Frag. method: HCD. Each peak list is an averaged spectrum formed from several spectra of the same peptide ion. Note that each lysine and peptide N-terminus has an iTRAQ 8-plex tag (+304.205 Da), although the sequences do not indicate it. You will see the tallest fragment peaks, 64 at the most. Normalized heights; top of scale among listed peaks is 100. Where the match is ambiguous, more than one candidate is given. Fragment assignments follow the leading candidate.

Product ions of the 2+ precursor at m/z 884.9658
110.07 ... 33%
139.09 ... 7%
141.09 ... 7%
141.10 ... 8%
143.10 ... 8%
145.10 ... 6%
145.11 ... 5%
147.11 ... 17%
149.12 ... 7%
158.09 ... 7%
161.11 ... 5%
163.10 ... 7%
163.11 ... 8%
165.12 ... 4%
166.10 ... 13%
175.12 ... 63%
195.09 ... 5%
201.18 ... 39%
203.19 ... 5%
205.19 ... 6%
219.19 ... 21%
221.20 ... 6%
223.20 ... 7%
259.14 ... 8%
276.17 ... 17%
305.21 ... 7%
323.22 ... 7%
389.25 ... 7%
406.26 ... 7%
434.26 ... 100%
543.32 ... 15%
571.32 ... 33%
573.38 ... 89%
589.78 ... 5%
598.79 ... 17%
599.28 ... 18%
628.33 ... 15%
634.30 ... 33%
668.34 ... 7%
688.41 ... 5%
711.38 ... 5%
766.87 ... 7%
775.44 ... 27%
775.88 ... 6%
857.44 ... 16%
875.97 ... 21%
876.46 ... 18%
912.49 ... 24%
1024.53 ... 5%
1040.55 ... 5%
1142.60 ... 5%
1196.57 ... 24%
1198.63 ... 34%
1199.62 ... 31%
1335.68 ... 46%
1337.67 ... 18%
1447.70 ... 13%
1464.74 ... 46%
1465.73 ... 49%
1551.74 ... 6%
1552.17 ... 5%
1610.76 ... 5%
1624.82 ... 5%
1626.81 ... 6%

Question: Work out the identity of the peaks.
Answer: 110.07 imm H | 158.09 y1-NH3 | 175.12 y1 | 195.09 int HG | 259.14 y2-NH3 | 276.17 y2 | 305.21 tag ion | 389.25 y3 | 406.26 a1 | 434.26 b1 | 543.32 a2 | 571.32 b2 | 573.38 y5 | 589.78 b8-H2O++ | 598.79 b8++ | 599.28 b8++ 13C | 628.33 b3 | 634.30 b9++ | 668.34 y12++ | 688.41 y6 | 711.38 b4-H2O | 775.44 y7 | 857.44 b5 | 875.97 p-H2O++ | 876.46 p-NH3++ | 912.49 y8 | 1040.55 y9 | 1196.57 b8 | 1198.63 y11 | 1199.62 y11 13C | 1335.68 y12

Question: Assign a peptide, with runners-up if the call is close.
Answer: EHGTQHSDAILTR
Assignment confidence: 0.99

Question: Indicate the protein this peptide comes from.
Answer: Gamma-glutamyl phosphate reductase (proA, P07004), residues 335 to 347.

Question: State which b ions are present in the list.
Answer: b1, b2, b3, b5, b8 and b9.

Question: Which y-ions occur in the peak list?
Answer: y1, y2, y3, y5, y6, y7, y8, y9, y11 and y12.

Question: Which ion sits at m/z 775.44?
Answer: Ion y7 is the peak at m/z 775.44: the last 7 residues (SDAILTR), charge 1+.